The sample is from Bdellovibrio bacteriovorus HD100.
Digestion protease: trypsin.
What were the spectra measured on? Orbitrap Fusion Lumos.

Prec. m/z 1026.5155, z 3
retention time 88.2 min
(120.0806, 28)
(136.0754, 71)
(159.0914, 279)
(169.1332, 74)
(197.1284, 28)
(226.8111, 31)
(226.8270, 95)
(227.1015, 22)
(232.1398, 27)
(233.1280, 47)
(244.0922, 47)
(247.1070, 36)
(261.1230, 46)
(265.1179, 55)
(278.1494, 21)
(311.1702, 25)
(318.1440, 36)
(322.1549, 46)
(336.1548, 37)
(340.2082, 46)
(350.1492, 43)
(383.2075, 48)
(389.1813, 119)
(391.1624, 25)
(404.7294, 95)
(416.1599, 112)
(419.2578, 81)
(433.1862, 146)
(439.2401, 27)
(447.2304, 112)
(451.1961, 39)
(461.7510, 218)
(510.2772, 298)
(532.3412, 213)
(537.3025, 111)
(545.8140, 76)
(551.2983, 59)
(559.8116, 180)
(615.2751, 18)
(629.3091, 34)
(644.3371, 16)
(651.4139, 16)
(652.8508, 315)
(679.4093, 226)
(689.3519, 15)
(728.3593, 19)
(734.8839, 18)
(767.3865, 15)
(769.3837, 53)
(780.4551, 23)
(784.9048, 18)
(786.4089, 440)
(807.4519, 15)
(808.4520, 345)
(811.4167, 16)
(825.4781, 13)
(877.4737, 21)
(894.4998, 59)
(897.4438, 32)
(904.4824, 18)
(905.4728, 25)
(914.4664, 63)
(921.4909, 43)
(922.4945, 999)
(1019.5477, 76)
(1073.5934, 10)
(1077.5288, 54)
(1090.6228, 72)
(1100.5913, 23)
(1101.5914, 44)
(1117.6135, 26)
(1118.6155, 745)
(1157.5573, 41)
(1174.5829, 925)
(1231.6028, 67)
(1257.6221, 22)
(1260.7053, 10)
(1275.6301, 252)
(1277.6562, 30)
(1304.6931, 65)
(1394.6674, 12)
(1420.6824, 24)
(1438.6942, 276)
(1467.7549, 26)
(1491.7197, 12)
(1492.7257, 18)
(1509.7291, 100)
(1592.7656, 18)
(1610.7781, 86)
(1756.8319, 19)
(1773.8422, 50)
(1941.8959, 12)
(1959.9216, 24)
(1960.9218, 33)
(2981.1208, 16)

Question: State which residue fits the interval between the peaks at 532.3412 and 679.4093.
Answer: Gap of 147.0681 observed, consistent with residue mass 147.0684 for phenylalanine (F).

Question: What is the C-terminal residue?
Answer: It is arginine (R).

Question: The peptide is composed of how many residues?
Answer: Residues: 23.

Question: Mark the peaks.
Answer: 232.1398 y2 +GR; 447.2304 y4 +SQ; 689.3519 y6 +EI; 786.4089 y7 +P; 914.4664 y8 +Q; 1077.5288 y9 +Y; 1174.5829 y10 +P; 1275.6301 y11 +T; 1438.6942 y12 +Y; 1509.7291 y13 +A; 1610.7781 y14 +T; 1773.8422 y15 +Y; 1959.9216 y16 +W; 419.2578 b1 +[+304.2071]-N; 532.3412 b2 +I; 679.4093 b3 +F; 808.4520 b4 +E; 922.4945 b5 +N; 1019.5477 b6 +P; 1118.6155 b7 +V; 1304.6931 b8 +W; 1467.7549 b9 +Y; 769.3837 y7-NH3; 897.4438 y8-NH3; 1157.5573 y10-NH3; 1257.6221 y11-H2O; 629.3091 y11-H2O 2+; 1420.6824 y12-H2O; 1491.7197 y13-H2O; 1592.7656 y14-H2O; 1941.8959 y16-H2O; 904.4824 b5-H2O; 905.4728 b5-NH3; 1101.5914 b7-NH3; 651.4139 a3; 780.4551 a4; 894.4998 a5; 1090.6228 a7; 169.1332 internal PV-CO; 197.1284 internal PV; 227.1015 internal PE; 233.1280 internal PY-CO; 244.0922 internal EN; 247.1070 internal YT-H2O; 261.1230 internal PY; 265.1179 internal YT; 311.1702 internal NPV; 318.1440 internal YTA-H2O; 322.1549 internal WY-CO; 336.1548 internal YTA; 350.1492 internal WY; 383.2075 internal PVW; 389.1813 internal PYQ; 391.1624 internal FEN; 433.1862 internal WYT-H2O; 451.1961 internal WYT; 615.2751 internal PYQPE; 728.3593 internal PYQPEI; 120.0806 imm F; 136.0754 imm Y; 159.0914 imm W; 1492.7257 y13-H2O isotope; 1960.9218 y16 isotope

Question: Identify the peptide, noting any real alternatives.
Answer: [+304.2071]-NIFENPVWYTAYTPYQPEISQGR (prob. 0.99)

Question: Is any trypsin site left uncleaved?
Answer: None were missed.

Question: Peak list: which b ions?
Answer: b1, b2, b3, b4, b5, b6, b7, b8 and b9.

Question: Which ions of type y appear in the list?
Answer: y2, y4, y6, y7, y8, y9, y10, y11, y12, y13, y14, y15 and y16.